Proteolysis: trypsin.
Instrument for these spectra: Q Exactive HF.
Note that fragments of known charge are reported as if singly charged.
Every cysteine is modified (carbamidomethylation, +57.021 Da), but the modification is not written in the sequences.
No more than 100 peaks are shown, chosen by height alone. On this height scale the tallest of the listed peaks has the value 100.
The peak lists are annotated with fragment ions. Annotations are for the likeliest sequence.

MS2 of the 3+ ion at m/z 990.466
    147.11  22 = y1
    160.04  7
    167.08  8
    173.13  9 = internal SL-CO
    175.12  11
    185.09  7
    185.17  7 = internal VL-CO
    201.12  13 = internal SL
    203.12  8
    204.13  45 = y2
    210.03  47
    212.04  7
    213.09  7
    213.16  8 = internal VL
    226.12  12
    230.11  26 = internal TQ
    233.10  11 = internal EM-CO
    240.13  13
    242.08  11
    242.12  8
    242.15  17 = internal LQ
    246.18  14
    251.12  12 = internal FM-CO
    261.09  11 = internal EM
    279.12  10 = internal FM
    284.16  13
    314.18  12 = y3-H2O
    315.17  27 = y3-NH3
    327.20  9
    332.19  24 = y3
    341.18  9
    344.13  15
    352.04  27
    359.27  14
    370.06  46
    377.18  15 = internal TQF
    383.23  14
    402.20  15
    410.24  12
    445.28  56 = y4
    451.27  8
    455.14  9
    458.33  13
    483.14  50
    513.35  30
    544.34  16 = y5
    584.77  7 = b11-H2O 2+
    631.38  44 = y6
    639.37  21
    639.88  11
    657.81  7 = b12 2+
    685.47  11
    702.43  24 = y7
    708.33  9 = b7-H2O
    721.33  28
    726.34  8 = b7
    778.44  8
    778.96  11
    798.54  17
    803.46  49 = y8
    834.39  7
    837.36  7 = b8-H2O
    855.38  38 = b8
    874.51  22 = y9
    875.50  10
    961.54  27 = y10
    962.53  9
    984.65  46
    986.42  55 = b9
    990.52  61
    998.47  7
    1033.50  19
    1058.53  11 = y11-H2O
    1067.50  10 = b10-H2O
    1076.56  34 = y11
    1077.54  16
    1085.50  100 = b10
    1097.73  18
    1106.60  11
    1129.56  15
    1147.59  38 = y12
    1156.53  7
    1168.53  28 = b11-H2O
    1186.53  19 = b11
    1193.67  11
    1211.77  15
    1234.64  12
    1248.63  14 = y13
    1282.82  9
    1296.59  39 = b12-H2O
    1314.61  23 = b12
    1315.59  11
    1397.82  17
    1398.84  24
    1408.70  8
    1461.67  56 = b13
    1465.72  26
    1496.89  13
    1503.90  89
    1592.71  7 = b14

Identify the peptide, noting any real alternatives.
1) SSLEATHEMVTQFMETADSATASVLQGK, probability 98%

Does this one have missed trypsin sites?
No.